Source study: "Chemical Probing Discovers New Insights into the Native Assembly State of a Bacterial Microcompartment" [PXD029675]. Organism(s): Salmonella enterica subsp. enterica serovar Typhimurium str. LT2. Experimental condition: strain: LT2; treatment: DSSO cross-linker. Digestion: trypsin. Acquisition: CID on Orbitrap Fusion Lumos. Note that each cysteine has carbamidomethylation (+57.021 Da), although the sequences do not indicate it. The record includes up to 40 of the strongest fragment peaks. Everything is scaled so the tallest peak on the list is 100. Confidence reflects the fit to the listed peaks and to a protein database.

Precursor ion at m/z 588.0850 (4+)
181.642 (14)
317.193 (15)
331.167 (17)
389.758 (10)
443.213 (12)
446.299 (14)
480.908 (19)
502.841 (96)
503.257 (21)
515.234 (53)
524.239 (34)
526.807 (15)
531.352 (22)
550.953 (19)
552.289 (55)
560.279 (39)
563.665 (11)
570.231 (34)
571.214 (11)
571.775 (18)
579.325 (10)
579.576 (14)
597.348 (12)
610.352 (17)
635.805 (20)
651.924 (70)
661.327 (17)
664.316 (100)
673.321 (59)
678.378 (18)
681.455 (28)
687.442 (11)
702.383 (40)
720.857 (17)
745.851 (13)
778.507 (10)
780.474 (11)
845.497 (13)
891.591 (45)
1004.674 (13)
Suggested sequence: ILLIDLPLLGQLADAETGDAAAR, fairly high
Chemical formula: C104H177N27O34 | Error: +6.7 ppm | Matched intensity: 47% | Cleavages seen: 9 of 22 | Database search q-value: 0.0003 | From protein: Bacterial microcompartment assembly protein PduM (pduM, Q9XDN4) | Residues: 49-71 | Measured neutral mass: 2348.311 Da | Order not shown by the fragments: I1-L6, G10-L12, A13-E16, D19-A20, A21-R23
Peak assignments: y3 = 317.19 | y5 = 503.26 | y6 = 560.28 | y7 = 661.33 | y7++ = 331.17 | y11++ = 524.24 | y14++ = 673.32 | b6 = 681.46 | b7 = 778.51 | b8 = 891.59 | b9 = 1004.67 | y11-H2O++ = 515.23 | y12-H2O++ = 571.78 | y13-H2O++ = 635.81 | y14-H2O++ = 664.32 | y15-H2O++ = 720.86